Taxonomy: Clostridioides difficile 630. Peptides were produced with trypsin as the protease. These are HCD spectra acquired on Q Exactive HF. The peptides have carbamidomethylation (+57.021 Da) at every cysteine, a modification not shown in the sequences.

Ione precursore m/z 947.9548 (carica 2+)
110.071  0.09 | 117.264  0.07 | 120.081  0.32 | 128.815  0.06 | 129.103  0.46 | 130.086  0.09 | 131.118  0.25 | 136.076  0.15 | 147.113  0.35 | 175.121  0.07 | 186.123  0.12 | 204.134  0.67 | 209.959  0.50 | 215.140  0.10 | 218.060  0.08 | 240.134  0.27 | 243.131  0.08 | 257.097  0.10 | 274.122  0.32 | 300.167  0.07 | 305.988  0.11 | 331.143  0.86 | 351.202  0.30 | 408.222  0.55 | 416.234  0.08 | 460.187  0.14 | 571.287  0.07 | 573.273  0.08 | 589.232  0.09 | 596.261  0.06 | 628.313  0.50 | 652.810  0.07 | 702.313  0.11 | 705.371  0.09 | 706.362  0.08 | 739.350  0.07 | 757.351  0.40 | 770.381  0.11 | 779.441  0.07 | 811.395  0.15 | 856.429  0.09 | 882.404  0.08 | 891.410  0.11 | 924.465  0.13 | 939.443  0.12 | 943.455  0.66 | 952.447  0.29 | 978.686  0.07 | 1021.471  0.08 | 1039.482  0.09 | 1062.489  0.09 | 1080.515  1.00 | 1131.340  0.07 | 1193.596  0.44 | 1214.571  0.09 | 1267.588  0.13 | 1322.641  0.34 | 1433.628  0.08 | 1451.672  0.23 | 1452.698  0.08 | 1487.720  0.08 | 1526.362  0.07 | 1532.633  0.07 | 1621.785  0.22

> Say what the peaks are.
110.07 is H immonium | 120.08 is F immonium | 129.10 is y1-H2O+ | 130.09 is y1-NH3+ | 136.08 is Y immonium | 147.11 is y1+ | 186.12 is y2-H2O+ | 204.13 is y2+ | 218.06 is int CG | 274.12 is b2+ | 331.14 is b3+ | 351.20 is y3+ | 408.22 is y4+ | 460.19 is int CGLE | 571.29 is y5+ | 573.27 is b5+ | 628.31 is y6+ | 652.81 is y12-H2O++ | 702.31 is b6+ | 739.35 is y7-H2O+ | 757.35 is y7+ | 811.40 is y15++ | 856.43 is y8+ | 882.40 is y16-H2O++ | 891.41 is y16++ | 924.47 is a8+ | 939.44 is precursor-NH3++ | 943.46 is y9+ | 952.45 is b8+ | 1021.47 is b9-H2O+ | 1039.48 is b9+ | 1062.49 is y10-H2O+ | 1080.52 is y10+ | 1193.60 is y11+ | 1267.59 is b11+ | 1322.64 is y12+ | 1451.67 is y13+ | 1621.79 is y15+

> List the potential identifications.
LCGLEELHSVEGYGFGK
How sure: very high, 99%

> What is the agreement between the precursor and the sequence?
Theoretical m/z 947.9538; mass error +1.0 ppm.

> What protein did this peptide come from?
Sporulation protein (CD630_27170, Q183F0), residues 278 to 294.

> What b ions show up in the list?
b2, b3, b5, b6, b8, b9 and b11.